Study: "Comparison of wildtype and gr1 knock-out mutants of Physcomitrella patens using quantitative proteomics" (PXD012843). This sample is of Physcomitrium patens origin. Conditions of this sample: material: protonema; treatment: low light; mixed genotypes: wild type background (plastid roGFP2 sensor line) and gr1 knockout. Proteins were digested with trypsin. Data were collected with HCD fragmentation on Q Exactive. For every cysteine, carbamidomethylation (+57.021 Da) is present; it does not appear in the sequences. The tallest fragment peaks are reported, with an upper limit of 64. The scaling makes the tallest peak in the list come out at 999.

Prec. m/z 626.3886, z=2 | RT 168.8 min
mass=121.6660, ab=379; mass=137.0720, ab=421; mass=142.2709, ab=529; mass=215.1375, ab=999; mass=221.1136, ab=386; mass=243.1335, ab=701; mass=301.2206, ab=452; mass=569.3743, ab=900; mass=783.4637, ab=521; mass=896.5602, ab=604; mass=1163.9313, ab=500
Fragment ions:
mz,ion
215.14,a(2)
569.37,y(5)
243.13,b(2)
896.56,y(8)
783.46,y(7)
Best hit: EIIIDVPLALR
Certainty: 90%
PTMs: none
Calculated mass: 1250.7598 Da
Error: +2.3 ppm
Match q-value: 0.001
Order not shown by the fragments: E1-I2, D5-V6, P7-R11